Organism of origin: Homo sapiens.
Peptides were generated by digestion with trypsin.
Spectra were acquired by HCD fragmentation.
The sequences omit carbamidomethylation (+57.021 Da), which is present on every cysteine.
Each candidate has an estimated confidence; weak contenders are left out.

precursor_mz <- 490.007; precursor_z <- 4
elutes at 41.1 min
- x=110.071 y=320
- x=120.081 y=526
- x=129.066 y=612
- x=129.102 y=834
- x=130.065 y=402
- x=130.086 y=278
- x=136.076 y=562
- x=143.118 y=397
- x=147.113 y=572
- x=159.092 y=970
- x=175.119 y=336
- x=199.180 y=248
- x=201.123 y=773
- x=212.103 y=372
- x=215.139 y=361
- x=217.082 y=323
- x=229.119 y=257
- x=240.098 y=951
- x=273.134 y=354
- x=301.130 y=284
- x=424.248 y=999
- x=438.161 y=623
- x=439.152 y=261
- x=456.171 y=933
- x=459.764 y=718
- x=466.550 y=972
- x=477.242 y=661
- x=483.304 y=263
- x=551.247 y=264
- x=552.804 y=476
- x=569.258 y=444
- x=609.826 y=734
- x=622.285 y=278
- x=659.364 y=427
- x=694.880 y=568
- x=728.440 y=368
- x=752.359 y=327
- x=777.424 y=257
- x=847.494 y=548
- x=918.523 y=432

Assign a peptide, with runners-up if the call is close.
(-17.03)-QQTDIAVNWAGGLHHAKK (prob. 99%)

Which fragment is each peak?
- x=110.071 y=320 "imm(H)"
- x=120.081 y=526 "unknown"
- x=129.066 y=612 "AG internal"
- x=129.102 y=834 "y1-H2O+"
- x=130.065 y=402 "unknown"
- x=130.086 y=278 "y1-NH3+"
- x=136.076 y=562 "unknown"
- x=143.118 y=397 "unknown"
- x=147.113 y=572 "y1+"
- x=159.092 y=970 "imm(W)"
- x=175.119 y=336 "unknown"
- x=199.180 y=248 "unknown"
- x=201.123 y=773 "DI-CO internal"
- x=212.103 y=372 "a2+"
- x=215.139 y=361 "unknown"
- x=217.082 y=323 "TD internal"
- x=229.119 y=257 "DI internal"
- x=240.098 y=951 "b2+"
- x=273.134 y=354 "NW-CO internal"
- x=301.130 y=284 "NW internal"
- x=424.248 y=999 "y8++"
- x=438.161 y=623 "b4-H2O+"
- x=439.152 y=261 "b4-NH3+"
- x=456.171 y=933 "b4+"
- x=459.764 y=718 "y9++"
- x=466.550 y=972 "unknown"
- x=477.242 y=661 "unknown"
- x=483.304 y=263 "y4+"
- x=551.247 y=264 "b5-H2O+"
- x=552.804 y=476 "y10++"
- x=569.258 y=444 "b5+"
- x=609.826 y=734 "y11++"
- x=622.285 y=278 "b6-H2O+"
- x=659.364 y=427 "y12++"
- x=694.880 y=568 "y13++"
- x=728.440 y=368 "unknown"
- x=752.359 y=327 "unknown"
- x=777.424 y=257 "unknown"
- x=847.494 y=548 "y8+"
- x=918.523 y=432 "y9+"

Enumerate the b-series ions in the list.
b2, b4 and b5.